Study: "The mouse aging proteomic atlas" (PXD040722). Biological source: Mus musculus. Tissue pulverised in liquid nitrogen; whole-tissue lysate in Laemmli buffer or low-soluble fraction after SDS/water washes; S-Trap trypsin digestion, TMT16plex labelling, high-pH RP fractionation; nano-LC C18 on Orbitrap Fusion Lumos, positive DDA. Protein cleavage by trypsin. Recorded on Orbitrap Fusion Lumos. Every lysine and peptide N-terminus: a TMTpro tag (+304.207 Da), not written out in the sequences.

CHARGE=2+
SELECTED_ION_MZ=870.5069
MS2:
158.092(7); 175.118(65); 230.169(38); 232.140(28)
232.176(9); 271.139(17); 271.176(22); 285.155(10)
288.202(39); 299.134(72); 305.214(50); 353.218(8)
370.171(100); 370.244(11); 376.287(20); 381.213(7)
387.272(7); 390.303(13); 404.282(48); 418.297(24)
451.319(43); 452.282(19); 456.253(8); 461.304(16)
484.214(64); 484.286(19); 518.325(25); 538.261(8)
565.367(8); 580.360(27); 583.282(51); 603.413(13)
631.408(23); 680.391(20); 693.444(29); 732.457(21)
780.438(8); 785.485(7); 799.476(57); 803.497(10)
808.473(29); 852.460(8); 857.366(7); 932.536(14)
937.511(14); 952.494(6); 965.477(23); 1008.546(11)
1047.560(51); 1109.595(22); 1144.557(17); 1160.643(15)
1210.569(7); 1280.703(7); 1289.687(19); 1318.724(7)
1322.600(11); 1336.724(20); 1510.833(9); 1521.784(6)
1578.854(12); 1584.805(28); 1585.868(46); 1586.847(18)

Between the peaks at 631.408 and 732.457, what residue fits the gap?
Observed difference: 101.049. Matching residue: threonine (T). Residue mass: 101.048.

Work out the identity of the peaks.
b8 (1047.560); whole tag (305.214); b1 (404.282); y1 (451.319); y3 (693.444); y4 (808.473); y2 (580.360); b3 (518.325); b4 (631.408); y7 (1109.595); b5 (732.457); y10 (1336.724); a1 (376.287); b10 (1289.687); b2 (461.304); b9 (1160.643); y5 (937.511); b7 (932.536); a4 (603.413); y6 (1008.546); b6 (803.497); y10-18 (1318.724); b6-18 (785.485)

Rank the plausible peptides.
VGGLTAEDIEK
P(correct): 0.99
Close rivals: -